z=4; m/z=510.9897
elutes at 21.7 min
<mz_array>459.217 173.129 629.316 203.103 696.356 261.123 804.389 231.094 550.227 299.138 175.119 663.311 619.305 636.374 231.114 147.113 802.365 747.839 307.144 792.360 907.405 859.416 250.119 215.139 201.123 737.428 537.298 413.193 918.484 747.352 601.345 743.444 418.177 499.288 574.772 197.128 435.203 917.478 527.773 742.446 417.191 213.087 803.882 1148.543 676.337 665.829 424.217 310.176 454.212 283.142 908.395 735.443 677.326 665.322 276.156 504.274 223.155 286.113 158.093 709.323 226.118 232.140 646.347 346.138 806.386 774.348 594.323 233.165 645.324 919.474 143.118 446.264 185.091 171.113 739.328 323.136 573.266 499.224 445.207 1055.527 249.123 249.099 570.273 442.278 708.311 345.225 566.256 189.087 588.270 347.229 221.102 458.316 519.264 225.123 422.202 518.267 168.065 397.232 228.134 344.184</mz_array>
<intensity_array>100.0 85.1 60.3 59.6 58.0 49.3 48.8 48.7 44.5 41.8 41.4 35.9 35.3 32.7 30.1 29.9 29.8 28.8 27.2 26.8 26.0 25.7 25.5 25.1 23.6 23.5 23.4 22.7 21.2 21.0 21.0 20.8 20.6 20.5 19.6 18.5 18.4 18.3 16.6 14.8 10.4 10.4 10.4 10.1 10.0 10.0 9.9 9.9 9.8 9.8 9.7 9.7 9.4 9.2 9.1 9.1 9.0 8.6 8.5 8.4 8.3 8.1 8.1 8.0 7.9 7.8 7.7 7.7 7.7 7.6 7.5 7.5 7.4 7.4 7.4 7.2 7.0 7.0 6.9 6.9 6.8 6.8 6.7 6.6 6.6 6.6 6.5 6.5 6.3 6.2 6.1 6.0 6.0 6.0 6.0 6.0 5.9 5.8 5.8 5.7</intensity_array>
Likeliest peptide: VTELFM(cam)DNKNELDQC(cam)K
Posterior probability: 0.15
Competing matches: VTELFMD(cam)NKNELDQC(cam)K, probability 0.10; VTE(cam)LFMDNKNELDQC(cam)K, probability 0.05
Observed mass: 2039.930 Da
Assigned peaks (first sequence):
y1	147.113
a2	173.129
b2	201.123
y2	307.144
internal TEL	344.184
y3-H2O	417.191
y3-NH3	418.177
y3	435.203
y4	550.227
y9-NH3(2+)	566.256
y9(2+)	574.772
y5	663.311
y6-H2O	774.348
y6	792.360
b13(2+)	803.882
y9	1148.543

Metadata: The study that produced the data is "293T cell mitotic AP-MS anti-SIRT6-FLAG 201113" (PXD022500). The material is from Homo sapiens. Sample details: strain: HEK293T; material: cells; treatment: paclitaxel (mitotic arrest); time: mitosis; medium: DMEM with 10% fetal bovine serum; extract: anti-FLAG immunoprecipitation, in-gel digest. Peptides were generated by digestion with trypsin. Spectra from Q Exactive HF, fragmentation method HCD.